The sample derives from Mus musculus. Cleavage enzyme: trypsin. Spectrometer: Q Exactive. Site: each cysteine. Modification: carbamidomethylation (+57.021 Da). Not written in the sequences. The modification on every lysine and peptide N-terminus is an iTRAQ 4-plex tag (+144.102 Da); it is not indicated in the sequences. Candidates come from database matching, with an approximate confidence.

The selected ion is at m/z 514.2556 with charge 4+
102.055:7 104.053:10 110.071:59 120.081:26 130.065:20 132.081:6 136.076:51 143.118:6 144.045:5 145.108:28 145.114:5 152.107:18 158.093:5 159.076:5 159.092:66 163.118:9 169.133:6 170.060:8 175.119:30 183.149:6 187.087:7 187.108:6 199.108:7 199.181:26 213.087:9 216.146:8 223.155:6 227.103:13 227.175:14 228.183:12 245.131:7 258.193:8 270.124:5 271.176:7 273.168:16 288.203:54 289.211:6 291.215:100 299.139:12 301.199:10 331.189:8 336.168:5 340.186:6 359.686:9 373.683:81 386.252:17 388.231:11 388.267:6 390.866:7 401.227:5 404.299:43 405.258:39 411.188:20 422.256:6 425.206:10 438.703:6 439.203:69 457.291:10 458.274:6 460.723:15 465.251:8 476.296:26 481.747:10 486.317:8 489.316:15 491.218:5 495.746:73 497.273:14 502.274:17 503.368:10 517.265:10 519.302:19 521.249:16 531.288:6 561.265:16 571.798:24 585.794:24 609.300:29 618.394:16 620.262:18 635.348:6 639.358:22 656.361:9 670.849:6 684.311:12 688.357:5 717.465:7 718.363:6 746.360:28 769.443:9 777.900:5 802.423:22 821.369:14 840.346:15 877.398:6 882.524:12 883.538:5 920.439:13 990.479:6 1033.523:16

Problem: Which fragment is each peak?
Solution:
291.22 → y1
405.26 → y2
519.30 → y3
609.30 → b4
746.36 → b5
373.68 → b5(2+)
877.40 → b6
439.20 → b6(2+)
990.48 → b7
495.75 → b7(2+)
561.27 → b8(2+)
388.23 → y2-NH3
502.27 → y3-NH3
688.36 → y4-NH3
718.36 → a5
102.06 → imm E
104.05 → imm M
110.07 → imm H
120.08 → imm F
159.09 → imm W
145.11 → tag ion

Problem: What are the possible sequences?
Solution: TFTDHMLMVEWNNK
Confidence: very strong, 99%

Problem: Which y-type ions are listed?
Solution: y1, y2 and y3.

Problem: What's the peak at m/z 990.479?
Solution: The peak at m/z 990.479 is assigned to b7, which represents the first 7 residues (TFTDHML), charge 1+.

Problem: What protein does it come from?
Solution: Branched-chain-amino-acid aminotransferase, mitochondrial (Bcat2, O35855), residues 60 to 73 (shared; other genes: 1).